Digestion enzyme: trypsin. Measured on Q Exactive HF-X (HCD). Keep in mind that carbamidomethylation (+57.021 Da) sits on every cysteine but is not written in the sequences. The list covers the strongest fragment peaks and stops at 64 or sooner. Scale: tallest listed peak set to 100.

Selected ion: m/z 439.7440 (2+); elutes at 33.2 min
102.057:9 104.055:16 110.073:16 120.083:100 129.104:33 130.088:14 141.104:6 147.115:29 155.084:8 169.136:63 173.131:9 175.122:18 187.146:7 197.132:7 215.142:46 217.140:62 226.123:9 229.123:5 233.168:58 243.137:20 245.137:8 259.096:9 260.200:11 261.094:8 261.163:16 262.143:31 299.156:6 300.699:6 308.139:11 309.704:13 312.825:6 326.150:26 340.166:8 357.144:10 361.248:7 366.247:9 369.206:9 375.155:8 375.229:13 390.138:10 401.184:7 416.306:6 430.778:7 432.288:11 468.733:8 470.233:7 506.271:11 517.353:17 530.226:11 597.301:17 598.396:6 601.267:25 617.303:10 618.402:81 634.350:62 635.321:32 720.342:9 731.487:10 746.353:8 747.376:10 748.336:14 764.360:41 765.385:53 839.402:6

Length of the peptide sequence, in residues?
Residues: 8.

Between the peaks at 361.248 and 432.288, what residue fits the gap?
Observed difference: 71.040. Matching residue: alanine (A). Residue mass: 71.037.

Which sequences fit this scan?
IMSDATLK [99%]

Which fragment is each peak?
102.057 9 ?
104.055 16 imm. M
110.073 16 ?
120.083 100 ?
129.104 33 y1-H2O
130.088 14 y1-NH3
141.104 6 ?
147.115 29 y1
155.084 8 ?
169.136 63 ?
173.131 9 ?
175.122 18 ?
187.146 7 ?
197.132 7 ?
215.142 46 ?
217.140 62 a2
226.123 9 ?
229.123 5 ?
233.168 58 ?
243.137 20 ?
245.137 8 b2
259.096 9 ?
260.200 11 y2
261.094 8 ?
261.163 16 ?
262.143 31 ?
299.156 6 ?
300.699 6 ?
308.139 11 ?
309.704 13 ?
312.825 6 ?
326.150 26 ?
340.166 8 ?
357.144 10 ?
361.248 7 y3
366.247 9 ?
369.206 9 ?
375.155 8 int(SDAT)
375.229 13 ?
390.138 10 ?
401.184 7 ?
416.306 6 ?
430.778 7 ?
432.288 11 y4
468.733 8 ?
470.233 7 ?
506.271 11 ?
517.353 17 ?
530.226 11 ?
597.301 17 ?
598.396 6 ?
601.267 25 b6-H2O
617.303 10 ?
618.402 81 ?
634.350 62 y6
635.321 32 ?
720.342 9 ?
731.487 10 ?
746.353 8 ?
747.376 10 y7-H2O
748.336 14 ?
764.360 41 ?
765.385 53 y7
839.402 6 ?

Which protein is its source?
Aspartate-semialdehyde dehydrogenase (asd, A0A1D2LWF2, Brochothrix thermosphacta), residues 229 to 236.